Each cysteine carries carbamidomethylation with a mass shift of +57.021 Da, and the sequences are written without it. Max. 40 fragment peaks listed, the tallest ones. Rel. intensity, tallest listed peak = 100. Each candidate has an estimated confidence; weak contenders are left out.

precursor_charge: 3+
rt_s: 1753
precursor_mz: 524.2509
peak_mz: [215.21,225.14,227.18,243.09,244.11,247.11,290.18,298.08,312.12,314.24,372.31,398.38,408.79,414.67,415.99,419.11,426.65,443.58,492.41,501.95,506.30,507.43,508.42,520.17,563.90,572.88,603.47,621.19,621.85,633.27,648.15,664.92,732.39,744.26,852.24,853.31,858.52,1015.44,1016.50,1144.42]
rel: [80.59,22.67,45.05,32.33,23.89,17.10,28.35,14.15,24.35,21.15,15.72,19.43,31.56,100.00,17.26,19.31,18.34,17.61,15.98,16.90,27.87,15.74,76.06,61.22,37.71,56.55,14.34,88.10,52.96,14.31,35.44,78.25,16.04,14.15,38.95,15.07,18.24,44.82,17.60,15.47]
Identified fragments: 215.21 a2 | 225.14 b2-H2O | 243.09 b2 | 290.18 y2 | 312.12 b3-H2O | 398.38 y6^2 | 414.67 y10^3 | 419.11 y3 | 426.65 y7^2 | 443.58 y11^3 | 508.42 y8^2 | 520.17 y4 | 572.88 y9^2 | 621.19 y10^2 | 648.15 y5 | 664.92 y11^2 | 852.24 y7 | 853.31 y7 M+1 | 1015.44 y8 | 1016.50 y8 M+1 | 1144.42 y9
Candidate: ELSPEYGFKTEDR (confidence 99%)
Modifications: none
Formula: C69H103N17O25
Calculated monoisotopic mass: 1569.7311 Da
Explained intensity: 67%
Cleavages seen: 10 of 12
Organism: Bacillus subtilis
Neutral mass: 1569.731 Da
Order taken from the database: E1-L2, D12-R13

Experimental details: Derived from Bacillus subtilis subsp. subtilis NCIB 3610 = ATCC 6051 = DSM 10. Recorded for this sample: strain: NCIB 3610; material: pellicle biofilm cells; time: 28 h. The proteins were cleaved with trypsin. Fragmentation was done with HCD. Fragment tolerance: 0.5 m/z.